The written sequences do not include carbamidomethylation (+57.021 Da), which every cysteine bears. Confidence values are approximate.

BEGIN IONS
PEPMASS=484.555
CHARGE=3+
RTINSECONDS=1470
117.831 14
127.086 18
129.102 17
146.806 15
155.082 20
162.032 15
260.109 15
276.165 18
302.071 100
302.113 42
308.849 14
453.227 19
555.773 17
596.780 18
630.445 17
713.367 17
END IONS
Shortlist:
1. GAMTADDRGTAETR (low, 60%)
2. none of these (low, 40%)
Measured neutral mass: 1450.643 Da
Fragment assignments: y2 at 276.165, y8(2+) at 453.227, y11(2+) at 596.780, b3 at 260.109

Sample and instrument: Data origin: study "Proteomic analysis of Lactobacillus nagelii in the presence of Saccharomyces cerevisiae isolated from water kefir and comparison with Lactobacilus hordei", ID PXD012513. Recorded for this sample: organism: Liquorilactobacillus hordei; strain: TMW 1.1822; material: whole culture cells; treatment: none (single culture); time: 10 hour; medium: water kefir medium. The proteins were cleaved with trypsin. Acquired on Q Exactive HF with HCD.